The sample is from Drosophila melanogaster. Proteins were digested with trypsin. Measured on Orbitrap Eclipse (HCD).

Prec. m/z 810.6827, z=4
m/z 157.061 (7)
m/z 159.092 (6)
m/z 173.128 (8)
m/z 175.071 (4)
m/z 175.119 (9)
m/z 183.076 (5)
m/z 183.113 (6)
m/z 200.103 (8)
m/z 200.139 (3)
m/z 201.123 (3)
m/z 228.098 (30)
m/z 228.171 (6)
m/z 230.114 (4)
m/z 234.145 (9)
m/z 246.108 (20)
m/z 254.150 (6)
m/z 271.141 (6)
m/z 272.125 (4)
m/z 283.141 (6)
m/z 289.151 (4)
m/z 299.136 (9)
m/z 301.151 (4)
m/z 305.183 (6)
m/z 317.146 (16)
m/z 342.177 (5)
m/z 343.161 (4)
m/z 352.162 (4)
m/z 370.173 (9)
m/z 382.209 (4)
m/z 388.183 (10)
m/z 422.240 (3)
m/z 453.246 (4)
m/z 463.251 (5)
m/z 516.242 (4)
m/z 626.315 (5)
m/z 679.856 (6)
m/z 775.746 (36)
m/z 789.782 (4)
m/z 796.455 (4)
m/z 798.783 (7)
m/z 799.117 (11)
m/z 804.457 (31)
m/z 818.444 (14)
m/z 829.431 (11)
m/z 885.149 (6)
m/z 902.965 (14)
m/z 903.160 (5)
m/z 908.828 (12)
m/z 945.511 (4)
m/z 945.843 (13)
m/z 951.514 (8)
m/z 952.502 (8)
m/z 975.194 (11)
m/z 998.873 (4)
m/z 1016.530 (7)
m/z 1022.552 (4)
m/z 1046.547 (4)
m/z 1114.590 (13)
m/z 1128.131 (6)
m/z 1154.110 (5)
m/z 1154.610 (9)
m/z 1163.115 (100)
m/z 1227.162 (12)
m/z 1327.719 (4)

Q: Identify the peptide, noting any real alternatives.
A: SSAAAQATVKPPVQVFGLEGRYATALYSAASK (very strong)

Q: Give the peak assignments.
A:
234.145  y2
305.183  y3
463.251  y5
626.315  y6
679.856  y13++
829.431  y16++
902.965  y17++
952.502  y18++
1016.530  y19++
1114.590  y21++
1163.115  y22++
775.746  y22+++
1227.162  y23++
818.444  y23+++
885.149  y25+++
908.828  y26+++
951.514  y27+++
975.194  y28+++
998.873  y29+++
1022.552  y30+++
175.071  b2
246.108  b3
317.146  b4
388.183  b5
516.242  b6
1154.110  y22-H2O++
1154.610  y22-NH3++
157.061  b2-H2O
228.098  b3-H2O
299.136  b4-H2O
370.173  b5-H2O
289.151  a4
173.128  internal TV-CO
183.113  internal TV-H2O
200.103  internal AQ
201.123  internal TV
228.171  internal VK
230.114  internal SAA
271.141  internal AAQ
283.141  internal QAT-H2O
301.151  internal QAT
342.177  internal AAAQ
422.240  internal PPVQ

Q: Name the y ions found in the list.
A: y2, y3, y5, y6, y13, y16, y17, y18, y19, y21, y22, y23, y25, y26, y27, y28, y29 and y30.